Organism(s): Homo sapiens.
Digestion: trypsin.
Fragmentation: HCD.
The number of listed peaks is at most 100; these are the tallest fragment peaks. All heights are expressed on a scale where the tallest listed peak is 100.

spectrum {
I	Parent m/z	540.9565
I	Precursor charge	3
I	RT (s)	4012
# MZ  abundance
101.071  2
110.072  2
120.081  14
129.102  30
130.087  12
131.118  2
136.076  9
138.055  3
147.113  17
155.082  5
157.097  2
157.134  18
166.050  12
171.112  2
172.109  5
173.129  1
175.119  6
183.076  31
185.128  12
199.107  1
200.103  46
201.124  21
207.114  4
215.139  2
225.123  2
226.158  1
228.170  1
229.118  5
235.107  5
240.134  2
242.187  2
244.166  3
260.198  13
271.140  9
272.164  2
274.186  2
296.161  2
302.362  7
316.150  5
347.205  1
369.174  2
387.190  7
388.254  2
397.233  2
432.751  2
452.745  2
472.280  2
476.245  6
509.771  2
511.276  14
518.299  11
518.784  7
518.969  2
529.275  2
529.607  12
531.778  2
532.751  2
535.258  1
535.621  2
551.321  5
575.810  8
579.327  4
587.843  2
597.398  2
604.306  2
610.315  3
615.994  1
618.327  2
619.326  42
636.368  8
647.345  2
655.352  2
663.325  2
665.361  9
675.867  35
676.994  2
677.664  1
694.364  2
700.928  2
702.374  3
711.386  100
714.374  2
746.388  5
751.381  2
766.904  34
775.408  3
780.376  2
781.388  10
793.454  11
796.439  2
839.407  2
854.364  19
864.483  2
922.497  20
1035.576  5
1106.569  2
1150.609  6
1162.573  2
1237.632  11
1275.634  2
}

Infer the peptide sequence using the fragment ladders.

Precursor (3+) at m/z 540.9565: neutral mass 1619.848 Da.

With water plus a proton (19.018) as the starting point, the y ladder from the C-terminus reads:
y1 147.113: +128.095 = K
y2 260.198: +113.085 = L/I
y3 388.254: +128.056 = Q
y4 551.321: +163.067 = Y
y5 665.361: +114.040 = N
y6 793.454: +128.093 = K
y7 922.497: +129.043 = E
y8 1035.576: +113.079 = L/I
y9 1150.609: +115.033 = D
y10 1237.632: +87.023 = S
Last y ion to MH+: 383.22 = a gap, left open

b ions, from the N-terminus, starting at a proton (1.007):
b2 200.103: +199.096 = maybe A + Q; order not shown
b3 271.140: +71.037 = A

From b 271.140, y 1237.632 and the neutral mass: 113.09 = L/I

Putting the steps together: [199.096]ALSDLEKNYQLK. This is not a full sequence. Any L could be I.

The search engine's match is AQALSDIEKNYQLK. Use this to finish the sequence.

AQ accounts for the 199.096 gap (calc. 199.096).
Peptide mass: 1619.852 Da (calculated).

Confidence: near certain
Assigned peaks:
  147.11 y1
  260.20 y2
  388.25 y3
  551.32 y4
  665.36 y5
  793.45 y6
  397.23 y6²⁺
  922.50 y7
  1035.58 y8
  518.30 y8²⁺
  1150.61 y9
  575.81 y9²⁺
  1237.63 y10
  619.33 y10²⁺
  675.87 y11²⁺
  711.39 y12²⁺
  775.41 y13²⁺
  200.10 b2
  271.14 b3
  129.10 y1-H2O
  130.09 y1-NH3
  242.19 y2-H2O
  452.75 y7-H2O²⁺
  610.32 y10-H2O²⁺
  702.37 y12-H2O²⁺
  766.90 y13-NH3²⁺
  183.08 b2-NH3
  172.11 a2
  157.13 AL-CO internal
  173.13 LS-CO internal
  185.13 AL internal
  201.12 LS internal
  229.12 DI internal
  316.15 LSD internal
  387.19 ALSD internal
  101.07 imm Q
  136.08 imm Y